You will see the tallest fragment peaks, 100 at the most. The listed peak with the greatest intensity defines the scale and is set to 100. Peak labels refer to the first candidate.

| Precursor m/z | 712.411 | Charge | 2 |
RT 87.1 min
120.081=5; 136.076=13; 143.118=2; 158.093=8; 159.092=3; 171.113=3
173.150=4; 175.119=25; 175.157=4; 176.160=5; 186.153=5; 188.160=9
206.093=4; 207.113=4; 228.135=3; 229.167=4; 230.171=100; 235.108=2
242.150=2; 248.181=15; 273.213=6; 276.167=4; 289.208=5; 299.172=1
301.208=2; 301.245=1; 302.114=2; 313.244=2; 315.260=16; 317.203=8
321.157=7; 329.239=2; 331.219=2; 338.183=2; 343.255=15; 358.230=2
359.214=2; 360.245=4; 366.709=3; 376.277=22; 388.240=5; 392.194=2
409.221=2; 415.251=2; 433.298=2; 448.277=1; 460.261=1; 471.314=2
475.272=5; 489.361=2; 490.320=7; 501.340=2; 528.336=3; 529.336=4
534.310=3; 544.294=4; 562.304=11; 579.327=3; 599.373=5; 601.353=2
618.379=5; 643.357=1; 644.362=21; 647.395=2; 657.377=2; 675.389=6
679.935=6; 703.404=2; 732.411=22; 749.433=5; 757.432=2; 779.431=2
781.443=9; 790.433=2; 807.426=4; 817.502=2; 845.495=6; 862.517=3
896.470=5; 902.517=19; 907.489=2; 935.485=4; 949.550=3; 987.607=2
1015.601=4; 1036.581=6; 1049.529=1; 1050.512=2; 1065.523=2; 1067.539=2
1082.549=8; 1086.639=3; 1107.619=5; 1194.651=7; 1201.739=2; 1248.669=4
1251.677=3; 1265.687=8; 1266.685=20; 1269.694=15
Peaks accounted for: y1 +R 175.119, y2 +Y 338.183, y3 +A 409.221, y5 +GL 579.327, y7 +GL 749.433, y8 +L 862.517, y9 +S 949.550, y10 +S 1036.581, y11 +A 1107.619, b1 +[TMT6plex]-S 317.203, b2 +A 388.240, b3 +S 475.272, b4 +S 562.304, b5 +L 675.389, b6 +G 732.411, b7 +L 845.495, b8 +G 902.517, b9 +L 1015.601, b10 +A 1086.639, y1-NH3 158.093, y2-NH3 321.157, y3-NH3 392.194, y7-NH3 2+ 366.709, b4-H2O 544.294, b5-H2O 657.377, a1 289.208, a2 360.245, a4 534.310, a5 647.395, a7 817.502, a9 987.607, precursor-H2O 2+ 703.404, internal-GLG 228.135, internal-GLA 242.150, Imm-Y 136.076, tag ion 230.171
Putative peptide: [TMT6plex]-SASSLGLGLAYR (0.99)
Modified residues: a TMT 6/10/11-plex tag on the N-terminus; Molecular formula: C60[13C]4H107N16[15N]O19; Matched intensity: 49%; Bonds covered: 11 of 11; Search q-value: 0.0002; Protein match: Alpha-internexin (Ina, P46660); Position in protein: 56-67; Cleavage: one end was not made by the enzyme; Residues the ladder does not order: none

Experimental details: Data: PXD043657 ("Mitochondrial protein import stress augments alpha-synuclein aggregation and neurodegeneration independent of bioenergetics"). Organism(s): Mus musculus. Recorded for this sample: material: spinal cord, Triton X-100 insoluble fraction; extract: 0.5% Triton X-100 insoluble fraction. Protein digestion was performed with trypsin. Acquired on Orbitrap Fusion Lumos.